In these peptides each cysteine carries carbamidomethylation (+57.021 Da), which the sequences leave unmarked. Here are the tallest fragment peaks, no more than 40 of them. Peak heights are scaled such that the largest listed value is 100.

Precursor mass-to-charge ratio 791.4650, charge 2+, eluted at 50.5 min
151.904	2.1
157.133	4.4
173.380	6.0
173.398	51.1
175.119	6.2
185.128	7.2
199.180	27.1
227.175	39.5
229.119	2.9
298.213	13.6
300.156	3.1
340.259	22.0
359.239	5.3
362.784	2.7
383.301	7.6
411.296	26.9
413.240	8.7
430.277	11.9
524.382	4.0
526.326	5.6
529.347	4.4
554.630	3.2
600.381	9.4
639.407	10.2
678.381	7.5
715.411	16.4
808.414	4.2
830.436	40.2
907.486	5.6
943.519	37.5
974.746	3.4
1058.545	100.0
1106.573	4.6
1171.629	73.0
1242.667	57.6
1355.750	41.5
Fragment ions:
- 175.119: y1+ +R
- 359.239: y3+ +AL
- 430.277: y4+ +A
- 529.347: y5+ +V
- 600.381: y6+ +A
- 715.411: y7+ +D
- 830.436: y8+ +D
- 943.519: y9+ +L
- 1058.545: y10+ +D
- 1171.629: y11+ +L
- 1242.667: y12+ +A
- 1355.750: y13+ +L
- 678.381: y13++
- 227.175: b2+ +LI
- 340.259: b3+ +L
- 411.296: b4+ +A
- 524.382: b5+ +L
- 639.407: b6+ +D
- 199.180: a2+
- 383.301: a4+
- 157.133: internal LA-CO
- 185.128: internal LA
- 229.119: internal LD
- 298.213: internal ILA
- 300.156: internal ALD
- 413.240: internal LALD
Possible sequences: {"LILALDLDDAVAALR": "99%"}
Formula: C71H124N18O22
Theoretical neutral mass: 1580.9138 Da
Share of listed intensity explained: 87%
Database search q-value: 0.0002
Protein match: Orotidine 5'-phosphate decarboxylase (pyrF, A0A0D8FSU2)
Organism: Ferrimicrobium acidiphilum
Neutral mass: 1580.915 Da

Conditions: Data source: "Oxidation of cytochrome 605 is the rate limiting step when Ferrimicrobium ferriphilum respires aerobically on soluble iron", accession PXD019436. The origin of the sample is Ferrimicrobium acidiphilum DSM 19497. Experimental condition: run type: fraction series; strain: DSM 19497; material: cells; fraction: basic reverse phase fraction 03. The protease used was trypsin. Instrument: Orbitrap Fusion (fragmentation by HCD).